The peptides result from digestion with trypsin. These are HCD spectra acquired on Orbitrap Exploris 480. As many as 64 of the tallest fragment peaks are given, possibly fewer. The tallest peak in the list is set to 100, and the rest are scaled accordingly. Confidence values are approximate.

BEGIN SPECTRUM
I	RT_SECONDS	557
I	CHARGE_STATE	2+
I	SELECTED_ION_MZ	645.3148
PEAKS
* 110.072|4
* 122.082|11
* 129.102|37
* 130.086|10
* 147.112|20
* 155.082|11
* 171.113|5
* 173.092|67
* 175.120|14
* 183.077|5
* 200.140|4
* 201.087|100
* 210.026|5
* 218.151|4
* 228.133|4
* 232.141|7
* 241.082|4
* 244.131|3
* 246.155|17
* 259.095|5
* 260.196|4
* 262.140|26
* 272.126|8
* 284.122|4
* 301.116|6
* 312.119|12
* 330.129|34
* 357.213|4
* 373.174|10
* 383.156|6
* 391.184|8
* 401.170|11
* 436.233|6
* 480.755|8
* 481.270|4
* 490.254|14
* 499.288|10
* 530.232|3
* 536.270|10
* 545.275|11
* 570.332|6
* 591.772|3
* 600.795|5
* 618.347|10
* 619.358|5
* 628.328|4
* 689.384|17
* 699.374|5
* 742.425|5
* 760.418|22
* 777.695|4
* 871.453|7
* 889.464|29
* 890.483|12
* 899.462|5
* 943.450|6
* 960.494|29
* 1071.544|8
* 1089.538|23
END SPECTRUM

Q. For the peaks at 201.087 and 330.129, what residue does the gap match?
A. They sit 129.042 apart, and that matches glutamate (E) (residue mass 129.043).

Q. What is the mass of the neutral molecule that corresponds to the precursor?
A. Taking the proton mass 1.00728 off the m/z and then multiplying by 2 gives 1288.615 Da.

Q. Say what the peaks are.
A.
201.087,b2
173.092,a2
129.102,y1-H2O
330.129,b3
960.494,y9
889.464,y8
262.140,y2
1089.538,y10
760.418,y7
147.112,y1
689.384,y6
490.254,y4
312.119,b3-H2O
401.170,b4
545.275,y10++
130.086,y1-NH3
536.270,y10-H2O++
618.347,y5
373.174,y3-H2O
391.184,y3
272.126,int(AEA)
1071.544,y10-H2O
480.755,y9++
871.453,y8-H2O
383.156,b4-H2O
436.233,y8-H2O++
600.795,y11-H2O++
183.077,b2-H2O
259.095,int(EE)
899.462,b9
200.140,int(AK)
241.082,int(EE-H2O)
357.213,int(KVE)
244.131,y2-H2O

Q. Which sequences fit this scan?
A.
* AEEAEAAKVEDK, 99%

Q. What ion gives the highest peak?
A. Peak at m/z 201.087, assigned b2: the first 2 residues (AE), charge 1+.